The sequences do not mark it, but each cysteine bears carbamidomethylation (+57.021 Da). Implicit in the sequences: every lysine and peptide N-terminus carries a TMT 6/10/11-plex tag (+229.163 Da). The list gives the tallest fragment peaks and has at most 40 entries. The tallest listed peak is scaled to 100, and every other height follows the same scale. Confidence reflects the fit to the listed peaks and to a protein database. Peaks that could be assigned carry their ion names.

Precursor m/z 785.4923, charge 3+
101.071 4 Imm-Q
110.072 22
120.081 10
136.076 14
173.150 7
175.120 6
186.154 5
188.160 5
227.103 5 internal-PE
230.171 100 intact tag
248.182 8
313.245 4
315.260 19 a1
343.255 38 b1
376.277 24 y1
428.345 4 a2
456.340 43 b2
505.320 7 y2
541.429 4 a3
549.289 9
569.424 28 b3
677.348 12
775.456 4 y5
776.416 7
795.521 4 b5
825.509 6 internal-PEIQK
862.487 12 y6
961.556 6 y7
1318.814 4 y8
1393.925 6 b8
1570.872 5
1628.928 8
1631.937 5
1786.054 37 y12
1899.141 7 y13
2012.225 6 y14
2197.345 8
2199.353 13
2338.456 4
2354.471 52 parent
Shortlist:
- IIIPEIQKVSGNVEK (99%)
PTMs: only the fixed ones
Precursor mass error: -0.1 ppm
Cleavages seen: 10 of 14
Organism: Homo sapiens
Observed mass: 2353.455 Da

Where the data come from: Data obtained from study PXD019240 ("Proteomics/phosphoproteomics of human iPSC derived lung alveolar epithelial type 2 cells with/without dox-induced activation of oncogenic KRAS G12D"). The sample was obtained from Homo sapiens. Recorded for this sample: strain: iPSC line with NKX2-1 GFP and SFTPC tdTomato reporters; material: iPSC-derived alveolar epithelial type 2 cells; genotype: doxycycline-inducible KRAS G12D in AAVS1; extract: whole proteome; tmt mix: doxycycline vs vehicle. Proteins were digested with trypsin. Source instrument: Q Exactive HF-X. Charge deconvolution was applied to those fragments whose charge was readable.